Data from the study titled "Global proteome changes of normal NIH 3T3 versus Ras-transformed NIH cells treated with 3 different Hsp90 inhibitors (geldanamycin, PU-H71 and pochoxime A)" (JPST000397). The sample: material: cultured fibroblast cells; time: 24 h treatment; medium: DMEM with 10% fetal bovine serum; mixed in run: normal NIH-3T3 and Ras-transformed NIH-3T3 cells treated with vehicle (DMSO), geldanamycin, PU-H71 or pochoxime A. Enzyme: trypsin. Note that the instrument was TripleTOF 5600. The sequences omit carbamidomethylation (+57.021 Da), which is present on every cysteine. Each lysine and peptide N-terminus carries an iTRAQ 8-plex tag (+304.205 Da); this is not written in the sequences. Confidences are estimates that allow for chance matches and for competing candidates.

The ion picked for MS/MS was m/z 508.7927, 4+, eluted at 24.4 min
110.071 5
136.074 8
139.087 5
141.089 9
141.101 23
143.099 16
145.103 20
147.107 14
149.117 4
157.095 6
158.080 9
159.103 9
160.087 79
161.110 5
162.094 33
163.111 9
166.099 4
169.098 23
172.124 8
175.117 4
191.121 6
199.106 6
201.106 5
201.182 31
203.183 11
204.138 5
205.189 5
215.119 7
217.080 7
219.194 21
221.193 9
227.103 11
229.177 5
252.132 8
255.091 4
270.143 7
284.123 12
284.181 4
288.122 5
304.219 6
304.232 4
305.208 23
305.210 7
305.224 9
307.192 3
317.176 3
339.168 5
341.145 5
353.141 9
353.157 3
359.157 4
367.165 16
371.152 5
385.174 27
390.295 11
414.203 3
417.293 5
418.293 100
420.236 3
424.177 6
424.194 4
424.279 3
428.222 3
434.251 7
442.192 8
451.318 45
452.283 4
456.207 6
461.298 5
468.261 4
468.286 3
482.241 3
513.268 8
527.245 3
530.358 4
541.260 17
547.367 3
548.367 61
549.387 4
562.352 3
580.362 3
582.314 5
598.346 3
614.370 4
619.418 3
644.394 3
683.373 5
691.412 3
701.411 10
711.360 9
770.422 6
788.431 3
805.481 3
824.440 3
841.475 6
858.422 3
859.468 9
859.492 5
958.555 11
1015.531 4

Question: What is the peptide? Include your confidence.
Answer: IPEGSAVPATDAAPK [99%]

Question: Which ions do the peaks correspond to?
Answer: 252.13 is int PAT-H2O, 270.14 is int PAT, 284.12 is int PEG, 359.16 is int ATDA, 385.17 is int PATD, 390.30 is a1, 418.29 is b1, 442.19 is int PEGSA, 451.32 is y1, 456.21 is int PATDA, 527.25 is int PATDAA, 530.36 is y2-H2O, 541.26 is int PEGSAV, 548.37 is y2, 619.42 is y3, 644.39 is b3, 701.41 is b4, 770.42 is b5-H2O, 788.43 is b5, 805.48 is y5, 841.48 is b6-H2O, 859.49 is b6, 958.56 is b7